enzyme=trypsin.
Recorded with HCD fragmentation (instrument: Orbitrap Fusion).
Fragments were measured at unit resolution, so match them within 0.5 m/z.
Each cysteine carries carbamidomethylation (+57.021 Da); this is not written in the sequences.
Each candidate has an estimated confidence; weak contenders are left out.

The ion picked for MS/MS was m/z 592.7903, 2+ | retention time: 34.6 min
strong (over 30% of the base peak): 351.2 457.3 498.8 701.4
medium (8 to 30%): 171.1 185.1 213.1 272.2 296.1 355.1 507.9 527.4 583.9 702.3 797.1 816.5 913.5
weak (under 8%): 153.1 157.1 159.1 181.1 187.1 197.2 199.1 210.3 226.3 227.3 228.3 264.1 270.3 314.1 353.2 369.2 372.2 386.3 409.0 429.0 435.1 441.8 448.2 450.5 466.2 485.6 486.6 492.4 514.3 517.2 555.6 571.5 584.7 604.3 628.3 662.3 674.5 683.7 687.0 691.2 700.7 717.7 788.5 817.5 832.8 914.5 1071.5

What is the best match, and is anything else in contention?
{"LGTPDPSMNPR": 0.99}

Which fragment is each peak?
| m/z | ion |
|---|---|
| 386.3 | y3 |
| 517.2 | y4 |
| 701.4 | y6 |
| 816.5 | y7 |
| 457.3 | y8^2+ |
| 507.9 | y9^2+ |
| 171.1 | b2 |
| 157.1 | y1-H2O |
| 498.8 | y9-H2O^2+ |
| 527.4 | y10-H2O^2+ |
| 153.1 | b2-H2O |
| 466.2 | b5-H2O |
| 272.2 | b3 or y2 |
| 351.2 | b4-H2O or y6^2+ |
| 913.5 | y8 or b9 |
| 583.9 | precursor-H2O^2+ |
| 702.3 | y6 M+1 |
| 817.5 | y7 M+1 |

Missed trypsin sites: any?
No, none.

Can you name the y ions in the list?
y3, y4, y6, y7, y8 and y9.

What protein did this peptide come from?
Probable transcriptional regulatory protein Mchl_0946 (Mchl_0946, B7L273), residues 38 to 48.